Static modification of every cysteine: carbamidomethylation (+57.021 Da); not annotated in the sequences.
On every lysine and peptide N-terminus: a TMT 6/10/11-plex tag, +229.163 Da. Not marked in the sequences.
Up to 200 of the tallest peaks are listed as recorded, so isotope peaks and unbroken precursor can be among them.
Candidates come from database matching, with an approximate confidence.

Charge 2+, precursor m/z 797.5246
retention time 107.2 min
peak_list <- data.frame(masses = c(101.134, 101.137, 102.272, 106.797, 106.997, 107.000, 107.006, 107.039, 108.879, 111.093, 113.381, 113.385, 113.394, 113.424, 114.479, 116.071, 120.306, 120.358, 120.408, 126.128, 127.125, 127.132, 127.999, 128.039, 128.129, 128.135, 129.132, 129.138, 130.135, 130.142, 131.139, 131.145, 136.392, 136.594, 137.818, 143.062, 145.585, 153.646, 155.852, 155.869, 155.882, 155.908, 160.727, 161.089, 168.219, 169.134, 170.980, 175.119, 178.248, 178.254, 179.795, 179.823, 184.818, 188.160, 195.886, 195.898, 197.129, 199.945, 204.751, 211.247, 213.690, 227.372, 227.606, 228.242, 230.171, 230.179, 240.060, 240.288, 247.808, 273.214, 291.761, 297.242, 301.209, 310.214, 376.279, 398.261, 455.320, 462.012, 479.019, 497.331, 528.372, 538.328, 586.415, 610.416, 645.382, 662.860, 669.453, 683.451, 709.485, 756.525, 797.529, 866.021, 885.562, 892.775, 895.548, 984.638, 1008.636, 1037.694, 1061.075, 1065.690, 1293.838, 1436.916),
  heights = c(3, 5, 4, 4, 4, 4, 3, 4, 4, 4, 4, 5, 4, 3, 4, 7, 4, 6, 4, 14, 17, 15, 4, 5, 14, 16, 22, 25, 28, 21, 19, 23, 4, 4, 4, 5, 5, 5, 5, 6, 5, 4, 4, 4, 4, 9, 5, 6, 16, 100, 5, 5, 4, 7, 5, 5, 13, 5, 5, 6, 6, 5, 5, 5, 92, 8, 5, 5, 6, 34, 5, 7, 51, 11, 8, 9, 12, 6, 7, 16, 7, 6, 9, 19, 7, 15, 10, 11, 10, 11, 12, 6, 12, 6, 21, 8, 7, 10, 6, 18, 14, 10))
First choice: APVLVEGIKPL - firm, 99%
Modifications: only the fixed ones; Molecular formula: C70[13C]8H134N14[15N]2O18; Mass error: +4.7 ppm; Explained intensity: 52%; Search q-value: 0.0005; Source protein: Isocitrate dehydrogenase [NADP] (Dhaf_1523, B8FP50); Residues: 110-120; Taxon: Desulfitobacterium hafniense; Termini: one end was not made by the enzyme
Annotated peaks: 586.415 y3; 756.525 y5; 885.562 y6; 984.638 y7; 1293.838 y10; 301.209 b1; 398.261 b2; 497.331 b3; 610.416 b4; 709.485 b5; 895.548 b7; 1008.636 b8; 683.451 b9^2+; 273.214 a1; 797.529 precursor^2+; 310.214 internal-PVL; 528.372 internal-GIK; 538.328 internal-PVLVE; 230.171 intact tag; 126.128 tag reporter; 127.125 tag reporter; 127.132 tag reporter; 128.129 tag reporter; 128.135 tag reporter; 129.132 tag reporter; 129.138 tag reporter; 130.135 tag reporter; 130.142 tag reporter; 131.139 tag reporter; 131.145 tag reporter

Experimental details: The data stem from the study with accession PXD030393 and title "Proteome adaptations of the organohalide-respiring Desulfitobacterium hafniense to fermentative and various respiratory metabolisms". Sample source (organism): Desulfitobacterium hafniense DCB-2. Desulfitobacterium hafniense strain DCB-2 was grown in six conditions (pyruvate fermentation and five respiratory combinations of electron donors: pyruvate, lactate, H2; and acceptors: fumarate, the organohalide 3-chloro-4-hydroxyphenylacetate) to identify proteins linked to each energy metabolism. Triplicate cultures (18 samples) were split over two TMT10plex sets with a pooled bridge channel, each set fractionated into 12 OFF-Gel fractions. Proteins were subjected to digestion with trypsin. These are HCD spectra acquired on Orbitrap Fusion Lumos.